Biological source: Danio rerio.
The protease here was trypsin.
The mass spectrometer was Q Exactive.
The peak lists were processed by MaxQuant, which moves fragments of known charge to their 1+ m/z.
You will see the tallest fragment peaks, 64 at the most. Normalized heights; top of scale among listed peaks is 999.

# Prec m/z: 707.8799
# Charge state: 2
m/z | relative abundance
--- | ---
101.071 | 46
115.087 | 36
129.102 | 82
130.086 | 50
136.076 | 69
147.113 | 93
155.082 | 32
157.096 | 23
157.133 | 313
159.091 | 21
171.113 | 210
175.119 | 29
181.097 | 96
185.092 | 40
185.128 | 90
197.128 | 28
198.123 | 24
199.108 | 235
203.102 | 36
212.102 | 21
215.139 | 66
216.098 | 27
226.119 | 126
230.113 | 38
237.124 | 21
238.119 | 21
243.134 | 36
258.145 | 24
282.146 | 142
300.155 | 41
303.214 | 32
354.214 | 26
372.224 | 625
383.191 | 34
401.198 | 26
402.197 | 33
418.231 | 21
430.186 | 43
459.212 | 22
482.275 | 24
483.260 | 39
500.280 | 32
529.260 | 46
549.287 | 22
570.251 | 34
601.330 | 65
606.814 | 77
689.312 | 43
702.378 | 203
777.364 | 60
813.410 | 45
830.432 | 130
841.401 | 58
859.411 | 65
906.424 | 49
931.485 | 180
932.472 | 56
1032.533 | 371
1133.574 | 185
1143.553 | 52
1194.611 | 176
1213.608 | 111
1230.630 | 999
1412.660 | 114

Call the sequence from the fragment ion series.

The precursor at m/z 707.8799 with charge 2+ has a neutral mass of 1413.745 Da.

y series from the C-terminal end, starting value H2O + H+ (19.018):
y1 147.113: +128.095 = K
y3 372.224: +225.111 = tentatively P + Q, order unknown
y4 500.280: +128.056 = Q
y5 601.330: +101.050 = T
y6 702.378: +101.048 = T
y7 830.432: +128.054 = Q
y8 931.485: +101.053 = T
y9 1032.533: +101.048 = T
y10 1133.574: +101.041 = T
y11 1230.630: +97.056 = P
From the last y ion up to MH+: 184.12 = tentatively A + L/I, order unknown

Combined: {184.12}PTTTQTTQ{225.111}K. These steps give only the mass of each gap.

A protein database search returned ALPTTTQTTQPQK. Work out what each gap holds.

The gap of 184.12 is AL, calculated 184.121.
The gap of 225.111 is PQ, calculated 225.111.
The whole peptide comes to 1413.746 Da, against 1413.745 measured.

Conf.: high, 99%
Interpreted peaks: y1 (147.113) | y3 (372.224) | y4 (500.280) | y5 (601.330) | y6 (702.378) | y7 (830.432) | y8 (931.485) | y9 (1032.533) | y10 (1133.574) | y11 (1230.630) | b2 (185.128) | y1-H2O (129.102) | y1-NH3 (130.086) | y2-NH3 (258.145) | y3-H2O (354.214) | y4-H2O (482.275) | y4-NH3 (483.260) | y7-NH3 (813.410) | y11-NH3 (1213.608) | y11-H2O^2+ (606.814) | a2 (157.133) | int PT-CO (171.113) | int PT-H2O (181.097) | int TT-H2O (185.092) | int QP-CO (198.123) | int PT (199.108) | int TT (203.102) | int TQ-H2O (212.102) | int QP (226.119) | int TQ (230.113) | int PTT-H2O (282.146) | int PTT (300.155) | int PTTTQ (529.260) | imm. Q (101.071)